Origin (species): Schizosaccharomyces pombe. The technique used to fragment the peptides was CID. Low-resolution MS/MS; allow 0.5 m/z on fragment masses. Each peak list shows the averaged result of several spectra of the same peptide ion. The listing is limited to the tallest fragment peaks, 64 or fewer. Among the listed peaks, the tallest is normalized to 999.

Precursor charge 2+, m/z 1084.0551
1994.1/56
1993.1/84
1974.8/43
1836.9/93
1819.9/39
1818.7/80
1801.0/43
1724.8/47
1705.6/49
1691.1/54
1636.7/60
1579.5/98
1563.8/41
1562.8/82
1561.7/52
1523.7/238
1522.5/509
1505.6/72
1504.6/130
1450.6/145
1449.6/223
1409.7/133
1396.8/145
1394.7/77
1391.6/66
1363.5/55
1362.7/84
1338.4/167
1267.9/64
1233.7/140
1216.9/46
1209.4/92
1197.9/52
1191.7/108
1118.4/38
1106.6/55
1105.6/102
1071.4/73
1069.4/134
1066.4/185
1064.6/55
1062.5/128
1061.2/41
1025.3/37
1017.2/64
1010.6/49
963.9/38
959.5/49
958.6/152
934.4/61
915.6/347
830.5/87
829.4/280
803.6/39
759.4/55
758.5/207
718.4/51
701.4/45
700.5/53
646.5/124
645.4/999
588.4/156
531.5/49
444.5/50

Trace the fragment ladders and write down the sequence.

The neutral mass is 2166.096 Da for the 2+ precursor at m/z 1084.0551.

Reading from the C-terminal end, the y series starts at water plus a proton (19.018):
y? 444.5: +425.5 = an unresolved gap
y? 531.5: +87.0 = S
y? 588.4: +56.9 = G
y? 645.4: +57.0 = G
y? 758.5: +113.1 = L/I
y? 829.4: +70.9 = A
y? 958.6: +129.2 = E
y? 1105.6: +147.0 = F
y? 1233.7: +128.1 = K/Q
y? 1362.7: +129.0 = E
y? 1449.6: +86.9 = S
y? 1562.8: +113.2 = L/I
From the last y ion to the whole peptide (MH+): 604.3 = an unresolved gap

The b ladder begins at 1.007 (a proton) and is read from the N-terminus:
b? 718.4: +717.4 = an unresolved gap
b? 934.4: +216.0 = maybe C + L/I, or D + T, or E + S; order not shown
b? 1062.5: +128.1 = K/Q
b? 1209.4: +146.9 = F
b? 1338.4: +129.0 = E
b? 1409.7: +71.3 = A
b? 1522.5: +112.8 = L/I
b? 1636.7: +114.2 = a mass that would fit N, or G + G
b? 1836.9: +200.2 = maybe A + E, or C + P, or L/I + S, or T + V; order not shown
b? 1993.1: +156.2 = maybe R, or G + V; order not shown
Gap between the last b ion and the whole peptide (MH+, less water): 156.0 = R

Across the two ladders, b 1836.9 to the complement of y 444.5: 113.3 = L/I

Together the steps give (604.3 Da)LSE(K/Q)FEALGGSL(156.2 Da)R, with each open stretch written as its mass. Read L as L or I.

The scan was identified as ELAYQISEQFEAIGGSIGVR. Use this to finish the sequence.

The gap of 604.3 is ELAYQ, calculated 604.286.
The gap of 156.2 is GV, calculated 156.090.
Whole peptide: calculated 2166.096 Da, measured 2166.096.

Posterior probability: 0.99
What each peak is:
- y4, 444.5
- y5, 531.5
- y6, 588.4
- y7, 645.4
- y7 iso1, 646.5
- b6-H2O, 700.5
- b6, 718.4
- y8, 758.5
- y8 iso1, 759.4
- y9, 829.4
- y9 iso1, 830.5
- b8, 934.4
- y10, 958.6
- y10 iso1, 959.5
- y19-H2O 2+, 1010.6
- b9, 1062.5
- y11, 1105.6
- y11 iso1, 1106.6
- b10-H2O, 1191.7
- b10, 1209.4
- y12, 1233.7
- b11, 1338.4
- y13, 1362.7
- y13 iso1, 1363.5
- b12-H2O, 1391.6
- b12, 1409.7
- y14, 1449.6
- y14 iso1, 1450.6
- b13-H2O, 1504.6
- b13, 1522.5
- b13 iso1, 1523.7
- b14-H2O, 1561.7
- y15, 1562.8
- y15 iso1, 1563.8
- b15, 1636.7
- b17-H2O, 1818.7
- b17, 1836.9
- b19-H2O, 1974.8
- b19, 1993.1
- b19 iso1, 1994.1